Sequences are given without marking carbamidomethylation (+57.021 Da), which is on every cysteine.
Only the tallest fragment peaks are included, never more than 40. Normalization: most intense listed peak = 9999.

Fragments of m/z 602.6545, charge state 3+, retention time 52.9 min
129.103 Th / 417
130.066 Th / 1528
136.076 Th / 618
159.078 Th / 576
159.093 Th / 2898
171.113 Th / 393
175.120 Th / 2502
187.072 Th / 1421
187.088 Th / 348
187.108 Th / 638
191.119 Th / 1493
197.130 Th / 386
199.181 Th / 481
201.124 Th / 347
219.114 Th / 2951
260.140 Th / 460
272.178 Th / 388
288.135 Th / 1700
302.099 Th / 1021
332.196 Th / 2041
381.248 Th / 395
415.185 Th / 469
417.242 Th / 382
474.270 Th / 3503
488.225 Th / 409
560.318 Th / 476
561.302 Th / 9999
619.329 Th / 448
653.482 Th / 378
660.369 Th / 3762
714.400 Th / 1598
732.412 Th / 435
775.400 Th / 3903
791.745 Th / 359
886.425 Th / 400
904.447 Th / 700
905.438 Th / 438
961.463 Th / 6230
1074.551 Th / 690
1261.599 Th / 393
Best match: FALITWIGEN[Deamidated]VSGLQ[Deamidated]R
Estimated confidence: confident, 99%
Lower-ranked matches: none in contention
PTMs: deamidation on N10 and deamidation on Q15
Formula: C83H128N20O25
Calculated monoisotopic mass: 1804.9360 Da
Mass error: +3.2 ppm
Share of listed intensity explained: 86%
Protein: Coactosin-like protein (COTL1, Q14019)
Location: 76-91
Taxon: Homo sapiens
Precursor neutral mass: 1804.942 Da
Marked peaks: 561.30 is y5; 961.46 is y9; 775.40 is y7; 660.37 is y6; 474.27 is y4; 219.11 is b2; 159.09 is Imm-W; 175.12 is y1; 332.20 is b3; 288.14 is int TW; 714.40 is b6-H2O; 191.12 is a2; 187.07 is int GE; 302.10 is int GEN[Deamidated]; 904.45 is y8; 1074.55 is y10; 187.11 is int VS; 159.08 is int GE-CO; 415.19 is int IGEN[Deamidated]; 260.14 is int TW-CO; 732.41 is b6; 886.43 is y8-H2O; 171.11 is int IG

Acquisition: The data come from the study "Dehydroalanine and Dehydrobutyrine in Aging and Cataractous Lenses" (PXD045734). The sample was sourced from Homo sapiens. Sample details: material: lens fiber cells; extract: urea-insoluble fraction. Proteins were proteolysed with trypsin. MS/MS on Q Exactive, fragmentation by HCD.